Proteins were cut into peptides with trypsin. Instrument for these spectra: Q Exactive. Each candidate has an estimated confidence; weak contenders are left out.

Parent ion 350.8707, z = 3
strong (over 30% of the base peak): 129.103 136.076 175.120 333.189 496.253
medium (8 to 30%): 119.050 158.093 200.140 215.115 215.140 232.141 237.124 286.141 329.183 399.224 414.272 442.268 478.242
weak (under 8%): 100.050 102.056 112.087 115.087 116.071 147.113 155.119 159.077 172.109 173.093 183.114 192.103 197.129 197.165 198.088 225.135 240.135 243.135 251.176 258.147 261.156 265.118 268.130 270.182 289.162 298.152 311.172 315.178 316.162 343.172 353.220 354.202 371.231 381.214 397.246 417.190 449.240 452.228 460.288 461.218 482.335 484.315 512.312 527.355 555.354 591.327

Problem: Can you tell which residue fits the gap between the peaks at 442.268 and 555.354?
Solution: Between the peaks lies a gap of 113.086, matching leucine or isoleucine (L/I), for which the residue mass is 113.084.

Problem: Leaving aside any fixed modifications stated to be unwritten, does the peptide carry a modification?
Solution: None to report.

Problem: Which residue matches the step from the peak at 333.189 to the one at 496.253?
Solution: The peaks are 163.064 apart, matching tyrosine (Y) with residue mass 163.063.

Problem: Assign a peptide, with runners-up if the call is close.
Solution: AKELIYTGR
Confidence: very high

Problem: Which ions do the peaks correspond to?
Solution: [(175.120, "y1"), (232.141, "y2"), (333.189, "y3"), (496.253, "y4"), (200.140, "b2"), (329.183, "b3"), (442.268, "b4"), (555.354, "b5"), (158.093, "y1-NH3"), (215.115, "y2-NH3"), (315.178, "y3-H2O"), (316.162, "y3-NH3"), (478.242, "y4-H2O"), (591.327, "y5-H2O"), (183.114, "b2-NH3"), (311.172, "b3-H2O"), (414.272, "a4"), (527.355, "a5"), (159.077, "int TG"), (215.140, "int EL-CO"), (237.124, "int YT-CO"), (240.135, "int KE-H2O"), (243.135, "int EL"), (258.147, "int KE"), (265.118, "int YT"), (353.220, "int KEL-H2O"), (371.231, "int KEL"), (484.315, "int KELI"), (102.056, "Imm-E"), (112.087, "Imm-R-NH3"), (136.076, "Imm-Y")]

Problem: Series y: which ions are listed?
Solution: y1, y2, y3 and y4.

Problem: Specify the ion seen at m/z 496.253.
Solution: For m/z 496.253, the assignment is y4: the last 4 residues (YTGR), charge 1+.

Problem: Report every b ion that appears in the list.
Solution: b2, b3, b4 and b5.

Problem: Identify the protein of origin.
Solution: 3-hydroxybutyryl-CoA dehydratase (HMPREF9195_00257, A0AA87TFH5, Treponema medium), residues 156 to 164.